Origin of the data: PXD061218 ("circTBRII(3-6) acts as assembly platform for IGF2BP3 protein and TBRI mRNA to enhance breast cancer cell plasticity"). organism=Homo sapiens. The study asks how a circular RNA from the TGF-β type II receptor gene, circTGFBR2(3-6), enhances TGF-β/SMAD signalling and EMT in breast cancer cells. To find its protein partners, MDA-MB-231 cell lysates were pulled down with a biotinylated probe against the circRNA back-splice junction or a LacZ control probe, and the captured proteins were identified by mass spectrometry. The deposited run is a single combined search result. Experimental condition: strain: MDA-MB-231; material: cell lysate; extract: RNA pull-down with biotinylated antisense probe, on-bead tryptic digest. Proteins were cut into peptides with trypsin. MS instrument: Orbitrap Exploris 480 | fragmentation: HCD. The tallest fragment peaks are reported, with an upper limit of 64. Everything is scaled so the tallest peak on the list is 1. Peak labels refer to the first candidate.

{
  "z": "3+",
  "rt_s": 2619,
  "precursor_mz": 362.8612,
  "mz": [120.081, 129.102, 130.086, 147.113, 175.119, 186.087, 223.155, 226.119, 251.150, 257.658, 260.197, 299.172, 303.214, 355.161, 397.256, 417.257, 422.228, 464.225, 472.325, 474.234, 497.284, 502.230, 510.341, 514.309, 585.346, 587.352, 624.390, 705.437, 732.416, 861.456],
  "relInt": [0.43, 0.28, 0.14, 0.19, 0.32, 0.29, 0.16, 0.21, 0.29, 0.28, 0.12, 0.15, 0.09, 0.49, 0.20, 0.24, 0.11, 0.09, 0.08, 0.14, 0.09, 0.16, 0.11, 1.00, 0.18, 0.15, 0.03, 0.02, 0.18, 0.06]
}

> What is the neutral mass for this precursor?
Take the m/z, subtract 1.00728, multiply what remains by 3, and you get 1085.562 Da.

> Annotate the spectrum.
y4 514.309; b4 355.161; imm F 120.081; y1 175.119; y4^2+ 257.658; y3 417.257; b3 226.119; y5 585.346; y6 732.416; b5 502.230; a5 474.234; y7-H2O^2+ 422.228; y2 303.214; y4-NH3 497.284; y7 861.456

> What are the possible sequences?
PGAEFAPNKR
Match confidence: almost certain

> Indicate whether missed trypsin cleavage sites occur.
Missed cleavage count: 1; located after K9.

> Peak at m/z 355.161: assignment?
At m/z 355.161 the ion is b4, which denotes the first 4 residues (PGAE), charge 1+.

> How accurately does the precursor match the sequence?
The m/z calculates to 362.8612, so the error is 0.0 ppm.